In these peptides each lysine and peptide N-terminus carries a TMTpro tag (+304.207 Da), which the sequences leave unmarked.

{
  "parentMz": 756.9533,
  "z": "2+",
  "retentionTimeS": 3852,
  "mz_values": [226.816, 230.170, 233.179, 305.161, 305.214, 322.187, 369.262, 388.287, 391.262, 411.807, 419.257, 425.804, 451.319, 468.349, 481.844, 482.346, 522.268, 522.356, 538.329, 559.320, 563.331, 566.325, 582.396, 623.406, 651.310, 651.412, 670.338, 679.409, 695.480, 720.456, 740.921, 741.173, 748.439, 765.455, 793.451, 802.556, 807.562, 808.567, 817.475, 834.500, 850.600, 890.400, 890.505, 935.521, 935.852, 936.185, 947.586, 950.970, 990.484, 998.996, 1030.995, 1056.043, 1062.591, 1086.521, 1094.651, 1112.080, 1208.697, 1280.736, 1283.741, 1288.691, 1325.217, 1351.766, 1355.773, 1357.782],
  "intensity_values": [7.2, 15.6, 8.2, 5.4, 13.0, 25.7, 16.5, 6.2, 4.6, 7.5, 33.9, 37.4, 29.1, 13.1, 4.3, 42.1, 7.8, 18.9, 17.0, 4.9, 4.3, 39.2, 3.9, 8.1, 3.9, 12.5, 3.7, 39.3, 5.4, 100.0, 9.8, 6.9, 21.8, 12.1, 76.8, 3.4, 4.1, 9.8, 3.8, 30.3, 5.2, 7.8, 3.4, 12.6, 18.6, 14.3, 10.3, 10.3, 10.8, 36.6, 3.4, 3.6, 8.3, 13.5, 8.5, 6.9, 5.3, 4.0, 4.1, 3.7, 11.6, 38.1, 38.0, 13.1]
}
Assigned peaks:
305.214  whole tag
391.262  a(1)
419.257  b(1)
451.319  y(1)
522.356  y(2)
538.329  a(2)
566.325  b(2)
623.406  y(3)
651.412  a(3)
679.409  b(3)
720.456  y(4)
748.439  precursor-NH3^2
765.455  a(4)
793.451  b(4)
817.475  y(5)-NH3
834.500  y(5)
890.505  b(5)
947.586  y(6)
1062.591  b(7)
1094.651  y(7)
Peptide matches:
- NFLNPTAK (confidence 99%)
Modified residues: only the fixed ones
Intensity explained: 49%
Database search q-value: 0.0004
From protein: S1 motif domain-containing protein (Bd0954, Q6MPA5)
Location: 150-157
Taxon: Bdellovibrio bacteriovorus
Neutral mass: 1511.892 Da
Order taken from the database: none

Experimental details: The origin of the sample is Bdellovibrio bacteriovorus HD100. The sample: strain: HD100 and K-12 MG1655; material: cell pellet; genotype: wild type; medium: Ca/HEPES buffer. Digestion of the proteins employed trypsin. Analysis was carried out on Orbitrap Fusion Lumos.